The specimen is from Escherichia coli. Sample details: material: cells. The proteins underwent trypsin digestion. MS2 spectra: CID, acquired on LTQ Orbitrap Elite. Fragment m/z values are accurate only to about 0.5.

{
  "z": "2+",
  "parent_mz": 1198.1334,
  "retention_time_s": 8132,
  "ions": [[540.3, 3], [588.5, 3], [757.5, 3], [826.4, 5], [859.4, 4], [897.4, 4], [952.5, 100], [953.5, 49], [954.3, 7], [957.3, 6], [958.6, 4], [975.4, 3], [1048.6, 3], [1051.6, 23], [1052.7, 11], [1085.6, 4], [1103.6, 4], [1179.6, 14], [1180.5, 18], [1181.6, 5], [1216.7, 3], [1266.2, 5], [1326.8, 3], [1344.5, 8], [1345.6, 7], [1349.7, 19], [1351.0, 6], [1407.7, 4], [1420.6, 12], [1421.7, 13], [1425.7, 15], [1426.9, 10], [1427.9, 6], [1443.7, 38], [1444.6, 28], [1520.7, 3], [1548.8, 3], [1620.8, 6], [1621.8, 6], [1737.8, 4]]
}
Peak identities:
540.3 b5-NH3
859.4 b8-NH3
952.5 y10
953.5 y10 isotope
957.3 b9-H2O
975.4 b9
1051.6 y11
1052.7 y11 isotope
1085.6 b11-H2O
1103.6 b11
1179.6 y12
1216.7 b12
1326.8 b13-H2O
1344.5 b13
1345.6 b13 isotope
1349.7 y14
1420.6 y15
1421.7 y15 isotope
1425.7 b14-H2O
1426.9 b14-H2O isotope
1443.7 b14
1444.6 b14 isotope
1620.8 y17
1621.8 y17 isotope
Peptide: LTENVSMTVAGLQVPGPLMGGPAR (prob. 0.90)
Formula: C103H175N29O32S2
Calculated monoisotopic mass: 2394.2399 Da
Error: +5.1 ppm
Bonds covered: 7 of 23
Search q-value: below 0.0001
Organism: Escherichia coli